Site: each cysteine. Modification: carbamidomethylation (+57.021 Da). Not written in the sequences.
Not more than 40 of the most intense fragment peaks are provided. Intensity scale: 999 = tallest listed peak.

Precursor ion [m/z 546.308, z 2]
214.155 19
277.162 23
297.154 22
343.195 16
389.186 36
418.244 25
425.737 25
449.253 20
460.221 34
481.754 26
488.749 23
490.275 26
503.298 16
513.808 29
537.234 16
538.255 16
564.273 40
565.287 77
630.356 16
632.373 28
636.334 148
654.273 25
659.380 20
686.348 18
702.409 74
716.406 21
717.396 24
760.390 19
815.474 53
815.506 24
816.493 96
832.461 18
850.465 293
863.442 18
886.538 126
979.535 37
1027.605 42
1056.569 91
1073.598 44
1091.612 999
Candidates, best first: {"LQK[hydroxyisobutyryl]AAEAFK": "40%"}
Observed mass: 1090.601 Da
Matched peaks: 565.287 (y5) | 636.334 (y6) | 850.465 (y7) | 425.737 (y7(2+)) | 832.461 (y7-18) | 214.155 (a2) | 1091.612 (p)

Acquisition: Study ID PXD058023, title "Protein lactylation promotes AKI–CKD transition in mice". This sample is of Mus musculus origin. The sample was digested using trypsin. Instrument | timsTOF Pro. Multiply charged fragments may be listed at their singly charged m/z, since the data were charge-deconvoluted.